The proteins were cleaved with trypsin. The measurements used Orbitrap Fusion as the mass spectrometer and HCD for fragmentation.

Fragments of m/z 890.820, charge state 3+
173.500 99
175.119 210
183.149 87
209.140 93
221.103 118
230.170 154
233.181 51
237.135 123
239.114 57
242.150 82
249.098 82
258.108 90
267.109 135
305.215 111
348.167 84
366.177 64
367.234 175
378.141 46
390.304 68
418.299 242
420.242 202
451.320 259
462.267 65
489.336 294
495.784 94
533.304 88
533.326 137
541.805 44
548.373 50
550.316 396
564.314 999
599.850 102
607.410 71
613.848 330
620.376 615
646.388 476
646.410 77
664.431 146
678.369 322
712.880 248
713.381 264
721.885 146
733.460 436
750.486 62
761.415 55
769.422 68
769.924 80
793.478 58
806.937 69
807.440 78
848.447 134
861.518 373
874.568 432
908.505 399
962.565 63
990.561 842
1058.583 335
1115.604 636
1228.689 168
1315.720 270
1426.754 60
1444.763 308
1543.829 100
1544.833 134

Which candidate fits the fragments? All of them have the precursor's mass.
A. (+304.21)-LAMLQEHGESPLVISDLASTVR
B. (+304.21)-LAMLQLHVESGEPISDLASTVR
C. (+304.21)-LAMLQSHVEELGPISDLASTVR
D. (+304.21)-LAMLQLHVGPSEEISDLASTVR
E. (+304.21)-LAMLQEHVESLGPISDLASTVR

Chosen: E ((+304.21)-LAMLQEHVESLGPISDLASTVR).

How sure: near certain
Peaks accounted for:
* 175.119 = y1
* 209.140 = HV-CO internal
* 237.135 = HV internal
* 239.114 = EH-CO internal
* 242.150 = LQ internal
* 249.098 = EH-H2O internal
* 258.108 = QE internal
* 267.109 = EH internal
* 305.215 = tag ion
* 348.167 = EHV-H2O internal
* 366.177 = EHV internal
* 390.304 = a1
* 418.299 = b1
* 462.267 = y4
* 489.336 = b2
* 533.304 = y5
* 564.314 = b7^2
* 613.848 = b8^2
* 620.376 = b3
* 646.388 = y6
* 678.369 = b9^2
* 712.880 = b10-H2O^2
* 713.381 = b10-H2O^2 13C
* 721.885 = b10^2
* 733.460 = b4
* 761.415 = y7
* 769.422 = b11-H2O^2
* 769.924 = b11-H2O^2 13C
* 806.937 = b12^2
* 807.440 = b12^2 13C
* 848.447 = y8
* 861.518 = b5
* 962.565 = a6
* 990.561 = b6
* 1058.583 = y10
* 1115.604 = y11
* 1228.689 = y12
* 1315.720 = y13
* 1426.754 = y14-H2O
* 1444.763 = y14
* 1543.829 = y15
* 1544.833 = y15 13C
Looks chimeric with: (+304.21)-DLLFDPLGGVK(+304.21) (2+, m/z 891.54): y1 451.320, b2 533.326, y3 607.410, b3 646.410, y4 664.431, b4 793.478, y6 874.568, b5 908.505